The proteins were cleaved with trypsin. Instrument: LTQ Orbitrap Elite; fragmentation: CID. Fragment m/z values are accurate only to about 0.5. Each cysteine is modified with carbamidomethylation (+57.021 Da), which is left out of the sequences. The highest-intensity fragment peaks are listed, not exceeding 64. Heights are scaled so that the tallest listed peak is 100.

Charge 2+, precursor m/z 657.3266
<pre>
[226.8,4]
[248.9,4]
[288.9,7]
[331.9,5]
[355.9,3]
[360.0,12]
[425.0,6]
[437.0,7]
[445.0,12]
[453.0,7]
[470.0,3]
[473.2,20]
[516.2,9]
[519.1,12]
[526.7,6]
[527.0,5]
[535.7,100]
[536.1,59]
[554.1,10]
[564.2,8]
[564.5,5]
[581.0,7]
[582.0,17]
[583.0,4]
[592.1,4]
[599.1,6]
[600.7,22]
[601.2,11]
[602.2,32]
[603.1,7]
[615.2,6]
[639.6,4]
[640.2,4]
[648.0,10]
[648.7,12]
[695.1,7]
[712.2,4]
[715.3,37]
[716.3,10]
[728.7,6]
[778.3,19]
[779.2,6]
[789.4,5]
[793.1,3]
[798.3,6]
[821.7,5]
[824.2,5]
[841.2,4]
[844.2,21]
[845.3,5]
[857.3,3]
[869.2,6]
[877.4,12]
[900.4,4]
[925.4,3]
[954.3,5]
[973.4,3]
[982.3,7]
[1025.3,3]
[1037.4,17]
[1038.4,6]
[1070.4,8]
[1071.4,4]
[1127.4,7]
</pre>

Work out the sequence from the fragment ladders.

Converting the precursor at m/z 657.3266 (2+) to neutral mass gives 1312.639 Da.

y ladder as read from the C-terminus, with water plus a proton (19.018) as the base:
y2 288.9: +269.9 = possibly N + R (order not shown)
y3 360.0: +71.1 = A
y4 473.2: +113.2 = L/I
y5 602.2: +129.0 = E
y6 715.3: +113.1 = L/I
y7 844.2: +128.9 = E
y8 973.4: +129.2 = E
y9 1070.4: +97.0 = P
y10 1127.4: +57.0 = G
The gap from the last y ion to the whole peptide (MH+) is 186.2, which corresponds to W

With a proton (1.007) as the starting point, the b ladder from the N-terminus reads:
b(n) 470.0: +469.0 = an open gap
b(n) 599.1: +129.1 = E
b(n) 712.2: +113.1 = L/I
b(n) 841.2: +129.0 = E
b(n) 954.3: +113.1 = L/I
b(n) 1025.3: +71.0 = A
Subtracting water and the last b ion from MH+: 270.3 = possibly N + R (order not shown)

What the steps support is WGPEELELA[269.9]; they leave the rest open. L is written for L/I.

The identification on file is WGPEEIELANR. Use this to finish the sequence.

NR accounts for the 269.9 gap (calc. 270.144).
The whole peptide comes to 1312.641 Da, against 1312.639 measured.

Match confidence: 99%
Fragment matches: 288.9: y2, 360.0: y3, 470.0: b4, 473.2: y4, 535.7: y9++, 564.2: y10++, 599.1: b5, 602.2: y5, 603.1: y5 13C, 648.0: p-H2O++, 712.2: b6, 715.3: y6, 716.3: y6 13C, 841.2: b7, 844.2: y7, 845.3: y7 13C, 954.3: b8, 973.4: y8, 1025.3: b9, 1070.4: y9, 1071.4: y9 13C, 1127.4: y10